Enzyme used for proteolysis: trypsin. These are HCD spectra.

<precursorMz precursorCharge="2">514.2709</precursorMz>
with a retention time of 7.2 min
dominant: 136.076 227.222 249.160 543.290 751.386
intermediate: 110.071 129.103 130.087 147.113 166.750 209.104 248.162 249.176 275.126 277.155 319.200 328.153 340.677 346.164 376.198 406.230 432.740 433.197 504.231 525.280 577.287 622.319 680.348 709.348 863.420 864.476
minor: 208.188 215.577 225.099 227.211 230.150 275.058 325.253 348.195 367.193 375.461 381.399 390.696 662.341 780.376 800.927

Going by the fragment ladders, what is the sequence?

The neutral mass is 1026.527 Da for the 2+ precursor at m/z 514.2709.

For the y series, read from the C-terminus and start from water plus a proton (19.018):
y1 147.113: +128.095 = K
y2 248.162: +101.049 = T
y3 319.200: +71.038 = A
y4 406.230: +87.030 = S
y5 543.290: +137.060 = H
y6 680.348: +137.058 = H
y7 751.386: +71.038 = A
y8 864.476: +113.090 = L/I
The gap from the last y ion to the whole peptide (MH+) is 163.06, which corresponds to Y

b ions read from the N-terminal end; the starting point is a proton (1.007):
b2 277.155: +276.148 = perhaps L/I + Y (order unknown)
b3 348.195: +71.040 = A
b5 622.319: +274.124 = possibly H + H
b6 709.348: +87.029 = S
b7 780.376: +71.028 = A
(MH+ - H2O) less the final b ion: 229.15 = perhaps K + T (order unknown)

We match the spectrum to YLAHHSATK, calculated mass 1026.525 Da. Caveat: nothing in these steps tells L from I.

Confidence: 0.99
Peak annotations: 110.071 -> immonium H, 129.103 -> y1-H2O, 130.087 -> y1-NH3, 136.076 -> immonium Y, 147.113 -> y1, 209.104 -> int. AH, 225.099 -> int. HS, 230.150 -> y2-H2O, 248.162 -> y2, 249.160 -> a2, 275.126 -> int. HH, 277.155 -> b2, 319.200 -> y3, 340.677 -> y6 2+, 346.164 -> b6-H2O 2+, 348.195 -> b3, 367.193 -> y7-H2O 2+, 376.198 -> y7 2+, 390.696 -> b7 2+, 406.230 -> y4, 432.740 -> y8 2+, 433.197 -> int. AHHS, 525.280 -> y5-H2O, 543.290 -> y5, 622.319 -> b5, 662.341 -> y6-H2O, 680.348 -> y6, 709.348 -> b6, 751.386 -> y7, 780.376 -> b7, 863.420 -> b8-H2O, 864.476 -> y8